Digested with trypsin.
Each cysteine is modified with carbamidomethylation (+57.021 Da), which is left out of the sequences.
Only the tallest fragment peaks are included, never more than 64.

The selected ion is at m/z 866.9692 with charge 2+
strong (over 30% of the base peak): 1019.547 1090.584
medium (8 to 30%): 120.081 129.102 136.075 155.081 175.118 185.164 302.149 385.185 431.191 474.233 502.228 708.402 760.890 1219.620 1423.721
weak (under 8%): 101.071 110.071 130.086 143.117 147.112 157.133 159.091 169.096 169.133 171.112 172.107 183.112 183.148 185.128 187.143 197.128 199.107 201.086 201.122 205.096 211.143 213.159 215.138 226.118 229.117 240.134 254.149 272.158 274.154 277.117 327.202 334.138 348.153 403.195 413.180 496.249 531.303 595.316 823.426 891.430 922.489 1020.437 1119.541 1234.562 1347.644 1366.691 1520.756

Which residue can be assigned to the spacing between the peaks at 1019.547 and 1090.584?
The gap amounts to 71.037; the matching residue is alanine (A) at residue mass 71.037.

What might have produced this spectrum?
  LVPGFEAPVN(deam)LVYSAR (99%)

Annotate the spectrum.
- y1, 175.12
- y4, 496.25
- y5, 595.32
- y6, 708.40
- y7, 823.43
- y8, 922.49
- y9, 1019.55
- y10, 1090.58
- y11, 1219.62
- y12, 1366.69
- y13, 1423.72
- y14, 1520.76
- y14²⁺, 760.89
- b2, 213.16
- a2, 185.16
- internal PG, 155.08
- internal AP, 169.10
- internal VP-CO, 169.13
- internal VP, 197.13
- internal EA, 201.09
- internal N(deam)L-CO, 201.12
- internal GF, 205.10
- internal N(deam)L, 229.12
- internal VPG, 254.15
- internal FE, 277.12
- internal PGF, 302.15
- internal GFE, 334.14
- internal FEA, 348.15
- internal PGFE, 431.19
- internal PGFEA, 502.23
- Imm-F, 120.08
- Imm-Y, 136.08